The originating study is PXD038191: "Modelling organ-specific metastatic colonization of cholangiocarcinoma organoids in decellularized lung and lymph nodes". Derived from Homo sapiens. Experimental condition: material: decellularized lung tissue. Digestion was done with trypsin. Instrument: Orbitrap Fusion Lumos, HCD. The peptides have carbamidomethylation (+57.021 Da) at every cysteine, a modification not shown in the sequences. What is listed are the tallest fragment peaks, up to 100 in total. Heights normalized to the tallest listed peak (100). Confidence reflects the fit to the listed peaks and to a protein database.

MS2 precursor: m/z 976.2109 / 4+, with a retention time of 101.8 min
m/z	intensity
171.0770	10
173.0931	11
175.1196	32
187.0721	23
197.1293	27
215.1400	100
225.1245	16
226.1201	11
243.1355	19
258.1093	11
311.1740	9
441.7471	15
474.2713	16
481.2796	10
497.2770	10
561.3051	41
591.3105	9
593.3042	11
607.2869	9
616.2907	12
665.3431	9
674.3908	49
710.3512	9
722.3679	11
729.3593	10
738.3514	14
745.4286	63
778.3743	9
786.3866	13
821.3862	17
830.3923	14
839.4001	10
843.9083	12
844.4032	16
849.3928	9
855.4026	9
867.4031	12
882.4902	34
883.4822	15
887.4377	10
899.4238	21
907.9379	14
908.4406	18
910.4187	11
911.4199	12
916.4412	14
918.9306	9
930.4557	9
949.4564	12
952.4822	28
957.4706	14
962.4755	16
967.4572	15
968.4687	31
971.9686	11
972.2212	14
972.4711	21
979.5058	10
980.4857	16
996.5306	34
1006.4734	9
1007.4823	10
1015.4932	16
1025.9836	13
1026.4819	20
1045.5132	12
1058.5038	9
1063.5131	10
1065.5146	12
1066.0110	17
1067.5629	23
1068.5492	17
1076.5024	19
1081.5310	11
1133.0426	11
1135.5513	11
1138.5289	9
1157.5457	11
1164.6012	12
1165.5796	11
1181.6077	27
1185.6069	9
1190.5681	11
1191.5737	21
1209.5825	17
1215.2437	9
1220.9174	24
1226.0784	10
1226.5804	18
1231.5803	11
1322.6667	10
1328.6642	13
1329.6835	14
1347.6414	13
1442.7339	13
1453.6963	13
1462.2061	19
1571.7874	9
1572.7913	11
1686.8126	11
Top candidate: EIGEATEHLTQLEADLTDVQDENFNANHALSGLER with a sodium ion in place of a proton (+21.982 Da) (unlocalised) 0.90
Assigned peaks: 175.1196 y1+; 474.2713 y4+; 561.3051 y5+; 674.3908 y6+; 745.4286 y7+; 882.4902 y8+; 441.7471 y8++; 996.5306 y9+; 1067.5629 y10+; 1181.6077 y11+; 591.3105 y11++; 1328.6642 y12+; 1442.7339 y13+; 1571.7874 y14+; 786.3866 y14++; 1686.8126 y15+; 843.9083 y15++; 907.9379 y16++; 957.4706 y17++; 1025.9836 y18++; 1076.5024 y19++; 1133.0426 y20++; 1190.5681 y21++; 1226.0784 y22++; 243.1355 b2+; 867.4031 b8+; 980.4857 b9+; 1081.5310 b10+; 1209.5825 b11+; 1322.6667 b12+; 979.5058 y9-NH3+; 1164.6012 y11-NH3+; 899.4238 y16-NH3++; 225.1245 b2-H2O+; 849.3928 b8-H2O+; 962.4755 b9-H2O+; 1063.5131 b10-H2O+; 1191.5737 b11-H2O+; 1157.5457 b21-NH3++; 215.1400 a2+; 839.4001 a8+; 952.4822 a9+; 971.9686 p-NH3++++; 173.0931 int. AT; 187.0721 int. GE; 258.1093 int. GEA; 844.4032 y15++ iso1; 908.4406 y16++ iso1; 972.2212 p-NH3++++ iso1; 972.4711 p-NH3++++ iso2; 1026.4819 y18++ iso1; 1226.5804 y22++ iso1; 1572.7913 y14+ iso1